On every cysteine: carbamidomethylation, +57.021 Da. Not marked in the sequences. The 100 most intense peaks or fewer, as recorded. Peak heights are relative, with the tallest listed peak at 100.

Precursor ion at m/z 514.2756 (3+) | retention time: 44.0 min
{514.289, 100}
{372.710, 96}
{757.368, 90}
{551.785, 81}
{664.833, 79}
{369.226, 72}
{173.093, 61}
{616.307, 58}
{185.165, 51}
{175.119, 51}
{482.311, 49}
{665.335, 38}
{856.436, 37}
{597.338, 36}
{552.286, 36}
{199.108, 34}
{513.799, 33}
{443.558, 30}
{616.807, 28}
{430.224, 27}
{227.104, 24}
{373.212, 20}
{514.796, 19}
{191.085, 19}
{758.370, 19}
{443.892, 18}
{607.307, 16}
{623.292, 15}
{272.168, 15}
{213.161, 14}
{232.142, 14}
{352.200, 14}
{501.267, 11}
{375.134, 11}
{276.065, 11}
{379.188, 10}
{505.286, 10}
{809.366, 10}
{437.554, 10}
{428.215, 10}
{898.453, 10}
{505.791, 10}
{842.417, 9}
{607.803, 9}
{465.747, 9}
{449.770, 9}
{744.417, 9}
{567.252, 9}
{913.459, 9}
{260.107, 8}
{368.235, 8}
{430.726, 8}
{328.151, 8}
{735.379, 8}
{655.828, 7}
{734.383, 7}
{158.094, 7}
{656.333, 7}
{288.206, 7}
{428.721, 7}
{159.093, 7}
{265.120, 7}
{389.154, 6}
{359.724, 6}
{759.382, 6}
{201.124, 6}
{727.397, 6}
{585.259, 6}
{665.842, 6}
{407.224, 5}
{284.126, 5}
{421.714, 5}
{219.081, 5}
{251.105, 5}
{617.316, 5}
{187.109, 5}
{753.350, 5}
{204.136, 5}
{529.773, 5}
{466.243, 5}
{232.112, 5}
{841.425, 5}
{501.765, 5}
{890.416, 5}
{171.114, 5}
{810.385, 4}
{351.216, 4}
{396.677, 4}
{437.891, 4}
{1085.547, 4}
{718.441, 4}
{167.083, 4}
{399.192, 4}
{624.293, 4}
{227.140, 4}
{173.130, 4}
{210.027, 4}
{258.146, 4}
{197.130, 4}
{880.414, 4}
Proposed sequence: VLPETAAN[Deamidated]GRENIR
Assignment confidence: 99%
Precursor mass error: +2.9 ppm
Backbone bonds with an ion: 9 of 13
Measured neutral mass: 1539.805 Da
Order taken from the database: V1-L2, G9-N12
Fragment annotation: 158.09 = y1-NH3 | 175.12 = y1 | 185.17 = a2 | 213.16 = b2 | 288.21 = y2 | 328.15 = internal PET | 372.71 = y6++ | 373.21 = y6++ 13C | 399.19 = internal PETA | 421.71 = y7-NH3++ | 430.22 = y7++ | 430.73 = y7++ 13C | 443.56 = y12+++ | 443.89 = y12+++ 13C | 465.75 = y8++ | 501.27 = y9++ | 501.77 = y9++ 13C | 551.79 = y10++ | 552.29 = y10++ 13C | 607.31 = y11-H2O++ | 616.31 = y11++ | 616.81 = y11++ 13C | 655.83 = y12-H2O++ | 656.33 = y12-H2O++ 13C | 664.83 = y12++ | 665.34 = y12++ 13C | 665.84 = y12++ 13C2 | 744.42 = y6 | 841.43 = y7-H2O | 842.42 = y7-NH3 | 913.46 = y8-NH3 | 1085.55 = y10-NH3

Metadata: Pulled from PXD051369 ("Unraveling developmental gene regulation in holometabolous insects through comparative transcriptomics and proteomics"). The analysed material came from Bombyx mori. Sample details: material: whole animal; time: pupa, day 3 post-pupation; stage: pupa. Protease: trypsin. Fragmentation by HCD; spectra measured on Orbitrap Exploris 480.